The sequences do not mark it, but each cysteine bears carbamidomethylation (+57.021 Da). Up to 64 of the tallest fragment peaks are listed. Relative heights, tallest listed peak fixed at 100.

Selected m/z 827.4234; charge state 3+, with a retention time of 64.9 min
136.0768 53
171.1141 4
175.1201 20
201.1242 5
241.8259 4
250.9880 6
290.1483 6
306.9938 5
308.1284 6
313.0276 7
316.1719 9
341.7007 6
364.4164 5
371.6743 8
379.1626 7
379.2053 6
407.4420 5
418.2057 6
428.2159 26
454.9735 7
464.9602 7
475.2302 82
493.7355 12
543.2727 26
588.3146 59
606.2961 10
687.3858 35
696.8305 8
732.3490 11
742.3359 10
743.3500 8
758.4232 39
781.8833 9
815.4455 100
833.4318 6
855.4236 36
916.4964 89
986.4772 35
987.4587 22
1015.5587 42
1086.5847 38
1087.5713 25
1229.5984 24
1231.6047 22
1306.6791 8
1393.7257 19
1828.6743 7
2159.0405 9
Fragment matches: 175.1201 -> y1, 290.1483 -> y2, 418.2057 -> y3, 475.2302 -> y4, 588.3146 -> y5, 687.3858 -> y6, 758.4232 -> y7, 815.4455 -> y8, 916.4964 -> y9, 1015.5587 -> y10, 1306.6791 -> y13, 1393.7257 -> y14, 316.1719 -> b3, 1231.6047 -> b12, 171.1141 -> internal GL, 201.1242 -> internal VT, 308.1284 -> internal SGY, 379.1626 -> internal SGYA, 136.0768 -> Imm-Y
Top candidate: MLAAWNGLMVSGYAVTGAVLGQDR, secure, 99%
Mods: none | Monoisotopic mass: 2479.2352 Da | Error: +5.3 ppm | Bond coverage: 14 of 23 | From protein: Spermatogenesis-associated protein 20 (SPATA20, Q8TB22) | Protein positions: 504-527 | Taxon: Homo sapiens | Order not fixed by the main ion series: M1-A3, A4-V10, Y13-A14

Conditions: Sample from Homo sapiens. The enzyme used for digestion was trypsin. Fragmentation = HCD.